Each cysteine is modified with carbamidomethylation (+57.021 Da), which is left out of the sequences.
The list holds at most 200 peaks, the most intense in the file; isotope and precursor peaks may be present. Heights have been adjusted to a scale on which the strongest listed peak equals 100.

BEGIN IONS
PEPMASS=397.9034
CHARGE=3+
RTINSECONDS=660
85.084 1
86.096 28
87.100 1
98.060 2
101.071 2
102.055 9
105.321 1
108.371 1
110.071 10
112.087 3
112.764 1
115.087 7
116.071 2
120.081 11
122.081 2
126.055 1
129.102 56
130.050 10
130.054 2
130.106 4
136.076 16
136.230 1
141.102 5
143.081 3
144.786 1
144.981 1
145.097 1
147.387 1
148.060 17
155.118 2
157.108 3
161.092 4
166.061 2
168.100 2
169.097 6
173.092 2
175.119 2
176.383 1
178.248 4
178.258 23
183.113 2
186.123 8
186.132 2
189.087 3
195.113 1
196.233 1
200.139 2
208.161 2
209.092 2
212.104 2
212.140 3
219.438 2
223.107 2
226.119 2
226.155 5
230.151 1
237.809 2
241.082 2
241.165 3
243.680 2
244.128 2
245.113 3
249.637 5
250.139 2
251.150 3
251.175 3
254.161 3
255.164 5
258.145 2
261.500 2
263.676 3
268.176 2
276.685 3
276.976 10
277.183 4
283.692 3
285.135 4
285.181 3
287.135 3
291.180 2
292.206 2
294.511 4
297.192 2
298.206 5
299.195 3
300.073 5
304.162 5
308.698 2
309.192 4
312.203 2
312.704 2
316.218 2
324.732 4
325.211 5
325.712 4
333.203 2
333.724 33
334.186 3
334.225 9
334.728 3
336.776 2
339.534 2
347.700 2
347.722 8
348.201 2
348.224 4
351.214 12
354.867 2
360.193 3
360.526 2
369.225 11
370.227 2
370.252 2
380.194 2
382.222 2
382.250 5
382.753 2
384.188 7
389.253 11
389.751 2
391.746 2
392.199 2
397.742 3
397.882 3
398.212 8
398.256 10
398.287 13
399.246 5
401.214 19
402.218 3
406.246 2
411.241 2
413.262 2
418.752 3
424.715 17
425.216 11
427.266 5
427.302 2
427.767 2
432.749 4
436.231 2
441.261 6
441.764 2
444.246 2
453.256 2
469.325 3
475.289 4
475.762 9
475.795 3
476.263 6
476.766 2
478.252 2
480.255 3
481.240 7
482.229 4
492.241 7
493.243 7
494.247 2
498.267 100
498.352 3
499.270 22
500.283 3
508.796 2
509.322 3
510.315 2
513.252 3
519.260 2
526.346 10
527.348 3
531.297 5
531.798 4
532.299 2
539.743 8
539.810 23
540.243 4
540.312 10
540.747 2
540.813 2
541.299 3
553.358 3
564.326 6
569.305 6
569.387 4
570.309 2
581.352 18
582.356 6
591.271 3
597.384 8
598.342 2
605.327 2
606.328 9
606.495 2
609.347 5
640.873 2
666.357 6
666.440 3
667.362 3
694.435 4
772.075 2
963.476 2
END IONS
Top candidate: LKRQPAPPRE (confident)
Modifications: none
Mass error: -0.0 ppm
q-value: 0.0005
From protein: Large ribosomal subunit protein eL21 (RPL21, P46778)
Protein positions: 128-137
Species: Homo sapiens
Order taken from the database: R3-Q4
Fragment matches: 86.096 immonium L/I | 87.100 immonium L/I 13C | 101.071 immonium Q | 102.055 immonium E | 112.087 immonium R-NH3 | 130.050 y1-H2O | 148.060 y1 | 249.637 y4++ | 250.139 y4++ 13C | 255.164 b4-NH3++ | 263.676 b4++ | 287.135 y2-NH3 | 304.162 y2 | 312.203 b5++ | 312.704 b5++ 13C | 347.722 b6++ | 348.224 b6++ 13C | 351.214 int(PPR) | 382.222 int(RQP) | 384.188 y3-NH3 | 401.214 y3 | 402.218 y3 13C | 413.262 int(KRQ) | 453.256 int(RQPA) | 475.762 y8++ | 476.263 y8++ 13C | 476.766 y8++ 13C2 | 480.255 y4-H2O | 481.240 y4-NH3 | 498.267 y4 | 498.352 a4 | 499.270 y4 13C | 509.322 b4-NH3 | 510.315 int(KRQP) | 526.346 b4 | 527.348 b4 13C | 531.297 y9-NH3++ | 531.798 y9-NH3++ 13C | 532.299 y9-NH3++ 13C2 | 539.810 y9++ | 540.312 y9++ 13C | 540.813 y9++ 13C2 | 569.305 y5 | 570.309 y5 13C | 666.357 y6 | 666.440 a6 | 667.362 y6 13C | 694.435 b6

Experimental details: Organism of origin: Homo sapiens. Sample details: material: cell lysate affinity pull-down; extract: anti-HA pull-down. Protease for the digest: Glu-C. The measurements used Orbitrap Fusion Lumos as the mass spectrometer and HCD for fragmentation.